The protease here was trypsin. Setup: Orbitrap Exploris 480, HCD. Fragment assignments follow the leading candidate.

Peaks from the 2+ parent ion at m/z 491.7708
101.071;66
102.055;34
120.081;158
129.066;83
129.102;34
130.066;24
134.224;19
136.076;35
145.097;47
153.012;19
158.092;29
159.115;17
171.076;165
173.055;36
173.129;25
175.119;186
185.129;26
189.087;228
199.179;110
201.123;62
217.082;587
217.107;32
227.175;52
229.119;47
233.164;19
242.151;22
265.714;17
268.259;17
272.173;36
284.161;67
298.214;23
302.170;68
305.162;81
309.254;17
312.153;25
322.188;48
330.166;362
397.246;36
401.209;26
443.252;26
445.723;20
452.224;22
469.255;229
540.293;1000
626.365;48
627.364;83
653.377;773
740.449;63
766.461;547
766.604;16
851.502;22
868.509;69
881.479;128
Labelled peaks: y1 +R 175.119, y2 +F 322.188, y3 +F 469.255, y4 +A 540.293, y5 +L 653.377, y6 +L 766.461, b2 +TD 217.082, b3 +L 330.166, b4 +L 443.252, y1-NH3 158.092, y2-NH3 305.162, y3-NH3 452.224, b3-H2O 312.153, a2 189.087, a3 302.170, internal-LA 185.129, internal-LL-CO 199.179, internal-DL-CO 201.123, internal-LL 227.175, internal-DL 229.119, internal-LLA 298.214, imm. F 120.081
Likeliest peptide: TDLLAFFR (very strong)
Calculated mass: 981.5284 Da
Mass error: -1.3 ppm
Cleavages seen: 6 of 7
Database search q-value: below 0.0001